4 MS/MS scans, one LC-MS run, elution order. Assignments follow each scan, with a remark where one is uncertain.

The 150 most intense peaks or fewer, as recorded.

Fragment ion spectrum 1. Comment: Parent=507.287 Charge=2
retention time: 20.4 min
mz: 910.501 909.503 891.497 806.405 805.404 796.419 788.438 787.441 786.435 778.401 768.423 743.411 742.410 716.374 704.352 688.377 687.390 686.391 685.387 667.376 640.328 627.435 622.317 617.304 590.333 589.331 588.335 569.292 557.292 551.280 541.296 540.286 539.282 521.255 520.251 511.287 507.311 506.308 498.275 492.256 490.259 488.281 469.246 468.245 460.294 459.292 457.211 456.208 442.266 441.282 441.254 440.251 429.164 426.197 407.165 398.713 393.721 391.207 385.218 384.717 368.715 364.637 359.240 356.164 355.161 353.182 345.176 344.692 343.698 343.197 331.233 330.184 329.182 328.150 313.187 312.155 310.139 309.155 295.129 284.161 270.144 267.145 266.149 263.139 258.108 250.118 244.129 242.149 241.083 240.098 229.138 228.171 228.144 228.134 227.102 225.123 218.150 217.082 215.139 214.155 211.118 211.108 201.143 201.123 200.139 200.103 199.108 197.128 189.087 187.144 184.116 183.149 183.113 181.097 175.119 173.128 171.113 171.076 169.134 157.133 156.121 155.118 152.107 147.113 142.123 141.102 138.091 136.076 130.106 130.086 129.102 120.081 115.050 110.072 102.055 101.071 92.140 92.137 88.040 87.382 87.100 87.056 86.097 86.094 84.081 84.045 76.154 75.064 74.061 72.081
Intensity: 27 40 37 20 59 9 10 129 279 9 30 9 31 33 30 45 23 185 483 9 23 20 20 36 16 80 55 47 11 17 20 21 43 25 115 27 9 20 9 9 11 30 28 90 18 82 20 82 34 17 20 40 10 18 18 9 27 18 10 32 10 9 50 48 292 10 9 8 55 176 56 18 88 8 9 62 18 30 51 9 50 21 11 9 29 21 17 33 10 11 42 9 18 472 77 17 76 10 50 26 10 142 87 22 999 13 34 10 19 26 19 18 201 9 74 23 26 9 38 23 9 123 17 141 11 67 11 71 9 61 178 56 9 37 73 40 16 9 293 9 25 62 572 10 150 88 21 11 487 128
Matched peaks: nothing assigned
Peptide call: none found

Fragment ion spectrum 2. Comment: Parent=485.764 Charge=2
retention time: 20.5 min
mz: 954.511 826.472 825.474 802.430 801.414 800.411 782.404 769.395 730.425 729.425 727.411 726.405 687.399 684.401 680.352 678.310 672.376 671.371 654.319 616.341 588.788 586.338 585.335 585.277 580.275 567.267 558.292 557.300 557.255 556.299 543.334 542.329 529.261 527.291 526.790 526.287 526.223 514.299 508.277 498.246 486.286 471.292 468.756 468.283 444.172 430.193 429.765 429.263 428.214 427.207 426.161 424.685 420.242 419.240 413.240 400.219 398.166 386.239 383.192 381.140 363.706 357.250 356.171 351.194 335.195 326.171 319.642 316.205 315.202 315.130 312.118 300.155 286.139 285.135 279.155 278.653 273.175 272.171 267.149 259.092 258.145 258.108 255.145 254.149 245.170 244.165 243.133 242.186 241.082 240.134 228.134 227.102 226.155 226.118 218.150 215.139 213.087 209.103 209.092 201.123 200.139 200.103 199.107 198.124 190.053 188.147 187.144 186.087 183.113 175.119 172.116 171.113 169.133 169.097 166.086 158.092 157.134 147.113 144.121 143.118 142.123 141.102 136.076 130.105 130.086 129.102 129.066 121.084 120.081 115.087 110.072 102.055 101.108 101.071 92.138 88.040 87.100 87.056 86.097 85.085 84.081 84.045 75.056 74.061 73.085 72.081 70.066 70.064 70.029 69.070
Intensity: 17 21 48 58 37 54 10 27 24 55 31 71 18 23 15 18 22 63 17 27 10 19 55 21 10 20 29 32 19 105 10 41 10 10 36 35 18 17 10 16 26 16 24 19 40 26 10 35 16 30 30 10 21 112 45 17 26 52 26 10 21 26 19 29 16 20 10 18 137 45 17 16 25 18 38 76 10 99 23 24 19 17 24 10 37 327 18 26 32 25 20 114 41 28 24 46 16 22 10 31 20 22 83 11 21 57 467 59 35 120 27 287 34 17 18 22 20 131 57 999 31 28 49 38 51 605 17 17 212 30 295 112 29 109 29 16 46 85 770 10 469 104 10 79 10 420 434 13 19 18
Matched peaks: nothing assigned
Peptide call: not identified
A peptide near this m/z would explain some peaks: TIKEGDKNPEVGIHFPR, 4+, precursor 485.01. Ions: 175.119 y1; 215.139 b2; 272.171 y2; 419.240 y3; 556.299 y4; 726.405 y6; 825.474 y7; 954.511 y8

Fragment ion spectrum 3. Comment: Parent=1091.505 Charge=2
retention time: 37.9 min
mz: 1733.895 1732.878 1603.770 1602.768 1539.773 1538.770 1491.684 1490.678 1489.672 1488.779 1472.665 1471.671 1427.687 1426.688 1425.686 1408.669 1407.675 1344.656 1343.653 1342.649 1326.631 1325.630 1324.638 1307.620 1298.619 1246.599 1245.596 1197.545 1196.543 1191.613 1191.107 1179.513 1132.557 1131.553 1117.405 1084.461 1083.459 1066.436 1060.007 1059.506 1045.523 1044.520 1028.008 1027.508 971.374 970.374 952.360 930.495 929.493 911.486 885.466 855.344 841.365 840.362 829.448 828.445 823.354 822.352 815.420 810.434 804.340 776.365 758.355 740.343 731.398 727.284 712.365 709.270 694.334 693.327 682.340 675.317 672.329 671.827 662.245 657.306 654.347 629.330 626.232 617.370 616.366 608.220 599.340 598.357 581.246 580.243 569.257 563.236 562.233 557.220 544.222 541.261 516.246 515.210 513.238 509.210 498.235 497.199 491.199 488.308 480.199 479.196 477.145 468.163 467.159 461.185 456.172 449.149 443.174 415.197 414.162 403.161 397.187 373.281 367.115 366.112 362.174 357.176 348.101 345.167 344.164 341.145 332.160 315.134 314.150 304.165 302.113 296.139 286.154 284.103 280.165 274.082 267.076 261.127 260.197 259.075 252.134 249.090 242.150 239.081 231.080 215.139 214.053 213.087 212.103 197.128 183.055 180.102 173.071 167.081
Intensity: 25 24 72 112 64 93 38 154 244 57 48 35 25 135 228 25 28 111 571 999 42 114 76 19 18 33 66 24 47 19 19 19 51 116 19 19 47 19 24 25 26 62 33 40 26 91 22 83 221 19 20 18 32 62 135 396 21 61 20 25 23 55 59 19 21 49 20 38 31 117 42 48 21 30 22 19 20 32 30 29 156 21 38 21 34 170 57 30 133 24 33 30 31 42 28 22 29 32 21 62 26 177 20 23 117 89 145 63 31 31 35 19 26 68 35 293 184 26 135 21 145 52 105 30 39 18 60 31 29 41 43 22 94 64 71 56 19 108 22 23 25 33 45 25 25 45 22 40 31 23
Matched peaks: nothing assigned
Peptide call: none found

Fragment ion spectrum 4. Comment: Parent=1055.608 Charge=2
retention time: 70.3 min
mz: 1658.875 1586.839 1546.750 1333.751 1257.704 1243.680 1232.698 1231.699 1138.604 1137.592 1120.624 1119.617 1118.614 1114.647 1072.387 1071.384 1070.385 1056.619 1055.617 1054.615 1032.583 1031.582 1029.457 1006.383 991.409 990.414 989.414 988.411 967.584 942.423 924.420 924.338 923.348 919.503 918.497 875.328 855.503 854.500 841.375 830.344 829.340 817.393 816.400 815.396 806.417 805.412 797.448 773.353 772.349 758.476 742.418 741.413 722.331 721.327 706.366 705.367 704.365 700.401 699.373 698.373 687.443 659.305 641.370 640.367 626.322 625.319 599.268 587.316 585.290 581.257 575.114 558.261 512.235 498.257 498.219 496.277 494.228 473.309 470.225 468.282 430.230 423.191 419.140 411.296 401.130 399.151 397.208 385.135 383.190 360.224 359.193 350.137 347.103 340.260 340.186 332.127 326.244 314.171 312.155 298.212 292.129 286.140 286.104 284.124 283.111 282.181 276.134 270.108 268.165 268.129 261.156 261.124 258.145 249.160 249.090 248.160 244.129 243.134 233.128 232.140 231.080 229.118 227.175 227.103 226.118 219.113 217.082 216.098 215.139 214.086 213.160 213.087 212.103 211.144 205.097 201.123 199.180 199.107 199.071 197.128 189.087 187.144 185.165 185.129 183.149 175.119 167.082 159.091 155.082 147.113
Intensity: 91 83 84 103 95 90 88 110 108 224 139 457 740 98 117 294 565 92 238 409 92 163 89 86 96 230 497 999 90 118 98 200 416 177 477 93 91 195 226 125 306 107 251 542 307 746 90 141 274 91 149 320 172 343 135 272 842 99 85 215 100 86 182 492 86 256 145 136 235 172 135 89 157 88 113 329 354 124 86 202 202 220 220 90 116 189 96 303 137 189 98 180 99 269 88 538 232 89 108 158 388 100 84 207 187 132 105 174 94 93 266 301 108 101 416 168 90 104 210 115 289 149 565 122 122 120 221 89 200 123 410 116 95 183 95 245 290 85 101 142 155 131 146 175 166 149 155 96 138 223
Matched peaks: nothing assigned
Peptide call: unidentified

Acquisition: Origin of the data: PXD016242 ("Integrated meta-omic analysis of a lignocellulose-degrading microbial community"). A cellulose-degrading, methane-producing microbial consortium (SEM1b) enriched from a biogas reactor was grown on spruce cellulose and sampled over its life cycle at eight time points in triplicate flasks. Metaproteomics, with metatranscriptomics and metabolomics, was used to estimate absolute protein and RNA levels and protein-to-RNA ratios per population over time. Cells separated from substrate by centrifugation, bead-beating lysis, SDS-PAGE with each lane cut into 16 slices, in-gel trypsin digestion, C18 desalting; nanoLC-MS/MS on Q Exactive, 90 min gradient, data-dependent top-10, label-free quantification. Conditions of this sample: organism: SEM1b microbial consortium (Ruminiclostridium thermocellum, Coprothermobacter proteolyticus, Methanothermobacter thermautotrophicus and others); material: cells from culture; medium: spruce cellulose medium; time: 23 h. The sample was digested using trypsin. Measured on Q Exactive (HCD).